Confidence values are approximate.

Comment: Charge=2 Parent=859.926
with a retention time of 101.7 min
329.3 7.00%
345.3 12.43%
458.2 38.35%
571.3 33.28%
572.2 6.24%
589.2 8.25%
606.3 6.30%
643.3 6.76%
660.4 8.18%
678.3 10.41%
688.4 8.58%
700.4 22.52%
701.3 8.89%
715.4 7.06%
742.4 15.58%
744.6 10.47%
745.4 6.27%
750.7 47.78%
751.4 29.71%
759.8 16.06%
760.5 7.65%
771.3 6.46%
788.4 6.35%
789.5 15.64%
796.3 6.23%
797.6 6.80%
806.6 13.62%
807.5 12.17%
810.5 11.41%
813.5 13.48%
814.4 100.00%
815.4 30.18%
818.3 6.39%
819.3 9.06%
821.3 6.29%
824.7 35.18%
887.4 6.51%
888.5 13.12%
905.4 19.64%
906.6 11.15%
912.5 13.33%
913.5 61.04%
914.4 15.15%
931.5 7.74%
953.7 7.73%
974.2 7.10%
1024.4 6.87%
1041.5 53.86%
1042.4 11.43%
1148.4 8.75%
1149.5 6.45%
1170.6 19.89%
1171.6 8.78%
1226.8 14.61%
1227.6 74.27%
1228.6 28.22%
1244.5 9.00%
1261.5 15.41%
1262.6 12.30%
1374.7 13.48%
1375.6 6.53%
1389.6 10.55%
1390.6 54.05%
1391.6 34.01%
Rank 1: SLQYGEQVNEILC(+57.02)R(+10.01)
ID confidence: 99%
Calculated mass: 1717.8333 Da | Share of listed intensity explained: 67% | Cleavages seen: 10 of 13 | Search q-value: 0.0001 | From protein: DnaJ homolog subfamily C member 13 (DNAJC13, O75165) | Position in protein: 2169-2182 | Precursor neutral mass: 1717.837 Da | Order taken from the database: S1-Q3, C13-R14
Ions assigned:
345.3  y2
458.2  y3
571.3  y4
700.4  y5
814.4  y6
913.5  y7
1041.5  y8
1170.6  y9
1227.6  y10
1390.6  y11
329.3  b3
678.3  b6
905.4  b8
1148.4  b10
1261.5  b11
1374.7  b12
1024.4  y8-NH3
660.4  b6-H2O
788.4  b7-H2O
887.4  b8-H2O
888.5  b8-NH3
1244.5  b11-NH3
572.2  y4 isotope
701.3  y5 isotope
815.4  y6 isotope
906.6  b8 isotope
914.4  y7 isotope
1042.4  y8 isotope
1149.5  b10 isotope
1171.6  y9 isotope
1228.6  y10 isotope
1262.6  b11 isotope
1375.6  b12 isotope
1391.6  y11 isotope

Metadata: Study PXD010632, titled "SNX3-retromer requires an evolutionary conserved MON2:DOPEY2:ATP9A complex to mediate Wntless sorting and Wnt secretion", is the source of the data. In terms of species, the sample is from Homo sapiens. Experimental condition: strain: RPE-1; material: cell lysate; extract: GFP nanotrap immunoprecipitation; silac channels: GFP (light), GFP-SNX3 (medium), GFP-SNX12 (heavy). Peptides were produced with trypsin as the protease. Instrument: LTQ Orbitrap Velos; fragmentation: CID. Fragment tolerance: 0.5 m/z.